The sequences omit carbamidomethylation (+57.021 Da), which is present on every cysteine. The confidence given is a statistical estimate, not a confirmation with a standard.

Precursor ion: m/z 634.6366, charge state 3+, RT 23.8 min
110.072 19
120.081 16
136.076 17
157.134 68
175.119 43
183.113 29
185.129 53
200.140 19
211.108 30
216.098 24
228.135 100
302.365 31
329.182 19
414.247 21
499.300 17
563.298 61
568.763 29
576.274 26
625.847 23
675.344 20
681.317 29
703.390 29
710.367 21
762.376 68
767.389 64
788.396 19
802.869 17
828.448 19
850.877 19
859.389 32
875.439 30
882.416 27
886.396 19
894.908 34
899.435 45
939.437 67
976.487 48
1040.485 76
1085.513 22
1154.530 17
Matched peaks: y1 = 175.119; y5 = 576.274; y6 = 675.344; y7 = 762.376; y8 = 899.435; y9 = 1085.513; y11(2+) = 681.317; y14(2+) = 859.389; y15(2+) = 894.908; b2 = 185.129; y8-17 = 882.416; y14-17(2+) = 850.877; y15-17(2+) = 886.396; a2 = 157.134; imm. H = 110.072; imm. F = 120.081
Possible sequences: {"IANNQFEWHSVENASR": "99%"}
PTMs: none; Molecular formula: C82H120N26O27; Theoretical neutral mass: 1900.8816 Da; Precursor error: +3.3 ppm; Residues whose order the peaks leave open: N3-Q5, F6-E7, E12-S15

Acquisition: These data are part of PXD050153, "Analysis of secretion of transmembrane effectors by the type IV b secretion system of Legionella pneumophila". Biological source: Legionella pneumophila. Sucrose gradient membrane fractionation into 12 fractions, optional 8 M urea extraction, SDS-PAGE, in-gel trypsin/chymotrypsin digestion; Easy-nLC 1200 reversed phase 57 or 87 min gradient, Q Exactive HF data-dependent HCD. The proteins had been digested by trypsin. The spectra were recorded with HCD fragmentation.